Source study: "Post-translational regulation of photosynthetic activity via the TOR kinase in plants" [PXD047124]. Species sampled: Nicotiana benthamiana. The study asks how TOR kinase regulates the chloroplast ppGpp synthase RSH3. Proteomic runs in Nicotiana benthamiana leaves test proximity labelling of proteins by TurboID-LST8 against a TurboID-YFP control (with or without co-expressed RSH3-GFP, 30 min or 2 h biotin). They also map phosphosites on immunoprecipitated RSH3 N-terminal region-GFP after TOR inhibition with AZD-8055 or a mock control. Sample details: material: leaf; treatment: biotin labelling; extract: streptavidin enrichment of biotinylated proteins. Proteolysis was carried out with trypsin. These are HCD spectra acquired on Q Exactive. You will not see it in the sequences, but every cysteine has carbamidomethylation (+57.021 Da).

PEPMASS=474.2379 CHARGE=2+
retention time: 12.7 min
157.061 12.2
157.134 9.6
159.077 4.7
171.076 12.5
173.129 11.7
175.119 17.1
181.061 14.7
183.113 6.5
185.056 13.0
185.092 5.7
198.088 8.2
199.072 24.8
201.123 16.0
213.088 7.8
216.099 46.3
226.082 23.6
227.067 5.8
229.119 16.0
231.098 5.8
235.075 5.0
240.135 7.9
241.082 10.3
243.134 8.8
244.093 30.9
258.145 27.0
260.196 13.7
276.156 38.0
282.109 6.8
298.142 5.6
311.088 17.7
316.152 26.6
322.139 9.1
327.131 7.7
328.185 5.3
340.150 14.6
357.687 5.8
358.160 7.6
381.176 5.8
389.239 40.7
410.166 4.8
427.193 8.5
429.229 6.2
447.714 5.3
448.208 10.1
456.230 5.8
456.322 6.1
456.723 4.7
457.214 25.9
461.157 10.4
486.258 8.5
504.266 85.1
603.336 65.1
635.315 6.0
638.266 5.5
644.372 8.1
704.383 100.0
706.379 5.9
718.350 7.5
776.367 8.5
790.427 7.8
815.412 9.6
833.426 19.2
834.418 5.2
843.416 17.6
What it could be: {"NETVDLEK": "99%"}
Modified residues: none | Chemical formula: C39H66N10O17 | Precursor error: +0.5 ppm | Explained intensity: 64% | Bond coverage: 6 of 7 | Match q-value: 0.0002
Peak annotations: 704.383 -> y6, 504.266 -> y4, 603.336 -> y5, 216.099 -> a2, 389.239 -> y3, 276.156 -> y2, 244.093 -> b2, 258.145 -> y2-18, 316.152 -> int(TVD), 226.082 -> b2-18, 833.426 -> y7, 201.123 -> int(TV), 229.119 -> int(DL), 340.150 -> int(DLE-18), 173.129 -> int(TV-28), 815.412 -> y7-18, 243.134 -> int(LE), 486.258 -> y4-18, 213.088 -> int(ET-18), 327.131 -> b3-18, 358.160 -> int(DLE), 183.113 -> int(TV-18), 231.098 -> int(ET), 227.067 -> b2-17, 298.142 -> int(TVD-18), 328.185 -> int(VDL)